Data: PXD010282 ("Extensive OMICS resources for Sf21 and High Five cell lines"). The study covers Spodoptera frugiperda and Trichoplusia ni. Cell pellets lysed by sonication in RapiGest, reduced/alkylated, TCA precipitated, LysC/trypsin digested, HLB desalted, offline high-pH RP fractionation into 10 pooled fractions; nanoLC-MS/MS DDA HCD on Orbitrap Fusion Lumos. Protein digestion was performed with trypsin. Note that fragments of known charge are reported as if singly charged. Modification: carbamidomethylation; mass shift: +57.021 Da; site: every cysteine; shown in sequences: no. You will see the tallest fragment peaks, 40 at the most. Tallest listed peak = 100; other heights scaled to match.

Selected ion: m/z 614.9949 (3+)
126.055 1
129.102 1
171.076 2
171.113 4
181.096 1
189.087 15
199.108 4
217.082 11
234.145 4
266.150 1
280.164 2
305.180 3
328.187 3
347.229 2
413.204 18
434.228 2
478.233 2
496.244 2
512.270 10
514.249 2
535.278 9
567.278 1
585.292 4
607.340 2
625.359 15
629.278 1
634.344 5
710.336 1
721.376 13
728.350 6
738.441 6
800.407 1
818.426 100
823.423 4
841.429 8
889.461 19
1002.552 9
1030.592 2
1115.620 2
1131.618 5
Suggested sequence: SEPTVDVLLAPSVTEASK
P(correct): 0.99
Mods: none; Error: +0.4 ppm; Bond coverage: 13 of 17; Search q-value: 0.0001; Neutral mass: 1841.963 Da; Order not fixed by the main ion series: S1-E2, P3-V5, S17-K18
Annotation: 234.145 = y2; 305.180 = y3; 434.228 = y4; 535.278 = y5; 634.344 = y6; 721.376 = y7; 818.426 = y8; 889.461 = y9; 1002.552 = y10; 1115.620 = y11; 217.082 = b2; 514.249 = b5; 629.278 = b6; 728.350 = b7; 841.429 = b8; 129.102 = y1-H2O; 800.407 = y8-H2O; 496.244 = b5-H2O; 710.336 = b7-H2O; 823.423 = b8-H2O; 189.087 = a2; 171.113 = int. PT-CO; 181.096 = int. PT-H2O; 199.108 = int. PT; 328.187 = int. DVL; 413.204 = int. PTVD; 512.270 = int. PTVDV; 585.292 = int. PSVTEA; 625.359 = int. PTVDVL